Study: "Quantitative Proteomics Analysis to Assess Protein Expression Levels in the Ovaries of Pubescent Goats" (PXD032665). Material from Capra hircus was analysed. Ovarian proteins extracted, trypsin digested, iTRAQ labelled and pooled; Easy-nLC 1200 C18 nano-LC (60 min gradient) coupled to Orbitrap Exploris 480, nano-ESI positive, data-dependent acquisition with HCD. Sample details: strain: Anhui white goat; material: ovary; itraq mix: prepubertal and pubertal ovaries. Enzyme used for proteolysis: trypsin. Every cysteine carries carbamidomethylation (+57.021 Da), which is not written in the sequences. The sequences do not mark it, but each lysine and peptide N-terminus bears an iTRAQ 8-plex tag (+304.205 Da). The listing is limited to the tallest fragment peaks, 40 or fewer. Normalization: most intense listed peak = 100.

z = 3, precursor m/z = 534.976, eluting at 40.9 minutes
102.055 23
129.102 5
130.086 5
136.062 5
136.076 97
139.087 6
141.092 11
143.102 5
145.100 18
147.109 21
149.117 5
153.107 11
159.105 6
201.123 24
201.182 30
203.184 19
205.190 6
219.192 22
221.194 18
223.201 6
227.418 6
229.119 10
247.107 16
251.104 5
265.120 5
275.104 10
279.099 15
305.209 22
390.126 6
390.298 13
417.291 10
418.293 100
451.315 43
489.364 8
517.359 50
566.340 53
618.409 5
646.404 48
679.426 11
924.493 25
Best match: LVEYDIDK
Confidence: 99%
Modified residues: only the fixed ones | Formula: C59[13C]14H119N15[15N]2O22 | Share of listed intensity explained: 66% | Organism: Capra hircus | Precursor neutral mass: 1601.906 Da | Order taken from the database: Y4-D5
Assignments:
102.055 23 immonium E
129.102 5 unassigned
130.086 5 unassigned
136.062 5 unassigned
136.076 97 immonium Y
139.087 6 unassigned
141.092 11 unassigned
143.102 5 unassigned
145.100 18 unassigned
147.109 21 unassigned
149.117 5 unassigned
153.107 11 unassigned
159.105 6 unassigned
201.123 24 int(VE-CO)
201.182 30 unassigned
203.184 19 unassigned
205.190 6 unassigned
219.192 22 unassigned
221.194 18 unassigned
223.201 6 unassigned
227.418 6 unassigned
229.119 10 int(VE)
247.107 16 unassigned
251.104 5 unassigned
265.120 5 unassigned
275.104 10 unassigned
279.099 15 unassigned
305.209 22 cleaved tag
390.126 6 unassigned
390.298 13 a_1
417.291 10 unassigned
418.293 100 b_1
451.315 43 y_1
489.364 8 a_2
517.359 50 b_2
566.340 53 y_2
618.409 5 a_3
646.404 48 b_3
679.426 11 y_3
924.493 25 b_5